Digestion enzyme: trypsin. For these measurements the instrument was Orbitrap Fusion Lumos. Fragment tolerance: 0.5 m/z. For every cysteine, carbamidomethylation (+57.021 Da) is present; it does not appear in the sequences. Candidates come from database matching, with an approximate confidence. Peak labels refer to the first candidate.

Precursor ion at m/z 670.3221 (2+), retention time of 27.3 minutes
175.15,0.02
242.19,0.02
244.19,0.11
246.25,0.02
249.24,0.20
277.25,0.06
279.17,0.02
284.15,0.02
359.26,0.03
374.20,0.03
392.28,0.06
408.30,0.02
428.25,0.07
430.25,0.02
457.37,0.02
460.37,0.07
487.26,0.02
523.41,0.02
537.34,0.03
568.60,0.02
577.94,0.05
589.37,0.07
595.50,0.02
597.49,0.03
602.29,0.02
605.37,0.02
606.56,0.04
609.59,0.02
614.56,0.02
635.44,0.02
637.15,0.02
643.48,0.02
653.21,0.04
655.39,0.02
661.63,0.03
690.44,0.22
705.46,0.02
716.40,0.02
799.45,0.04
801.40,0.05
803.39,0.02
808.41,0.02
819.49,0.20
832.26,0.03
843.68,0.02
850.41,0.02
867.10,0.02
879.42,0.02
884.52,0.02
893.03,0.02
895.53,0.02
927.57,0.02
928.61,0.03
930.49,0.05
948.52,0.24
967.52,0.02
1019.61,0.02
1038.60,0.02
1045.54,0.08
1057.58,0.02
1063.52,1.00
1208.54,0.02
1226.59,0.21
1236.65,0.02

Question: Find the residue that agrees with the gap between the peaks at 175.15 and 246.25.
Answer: That is a gap of 71.10, so it matches alanine (A) (residue mass 71.04).

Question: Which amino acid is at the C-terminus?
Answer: R, that is, arginine.

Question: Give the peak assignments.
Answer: y1 +R (175.15), y2 +A (246.25), y3 +L (359.26), y4 +T (460.37), y5 +E (589.37), y6 +T (690.44), y7 +E (819.49), y8 +E (948.52), y9 +D (1063.52), y10 +Y (1226.59), b2 +LY (277.25), b3 +D (392.28), y7-H2O (801.40), y8-H2O (930.49), y9-H2O (1045.54), y10-H2O (1208.54), b3-H2O (374.20), a2 (249.24)

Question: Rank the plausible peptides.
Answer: LYDEETETLAR
Estimated confidence: firm

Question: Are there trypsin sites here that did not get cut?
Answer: No missed cleavages.

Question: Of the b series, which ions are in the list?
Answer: b2 and b3.